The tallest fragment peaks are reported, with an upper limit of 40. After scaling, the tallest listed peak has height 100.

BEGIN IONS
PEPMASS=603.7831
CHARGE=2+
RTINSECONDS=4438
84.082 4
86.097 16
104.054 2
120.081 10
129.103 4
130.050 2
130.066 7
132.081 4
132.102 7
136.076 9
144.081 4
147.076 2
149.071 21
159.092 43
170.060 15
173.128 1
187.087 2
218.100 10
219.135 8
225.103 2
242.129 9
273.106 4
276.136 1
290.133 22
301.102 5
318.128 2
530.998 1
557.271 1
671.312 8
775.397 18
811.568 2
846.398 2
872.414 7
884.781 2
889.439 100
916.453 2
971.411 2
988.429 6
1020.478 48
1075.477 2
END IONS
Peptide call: WMNGDRIDSL
Reliability: 0.99
Chemical formula: C51H79N15O17S; Cleavages seen: 5 of 9; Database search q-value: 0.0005; From protein: Clusterin (CLU, P10909); Position in protein: 153-162; Protein's organism: Homo sapiens; Precursor neutral mass: 1205.552 Da; Stretches of unproven order: G4-D8
Matched peaks: immonium L/I = 86.097, immonium M = 104.054, y1 = 132.102, immonium W = 159.092, y2 = 219.135, a2 = 290.133, b2 = 318.128, y7 = 775.397, y8-NH3 = 872.414, y8 = 889.439, b8-NH3 = 971.411, b8 = 988.429, y9 = 1020.478

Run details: The sample material stems from Homo sapiens. Sample conditions: material: ovarian tumor tissue; clinical group: high-grade serous ovarian carcinoma; extract: MHC class I immunoprecipitated peptides (W6/32). There was no protease digestion in this experiment. Tandem mass spectra were obtained on Q Exactive HF.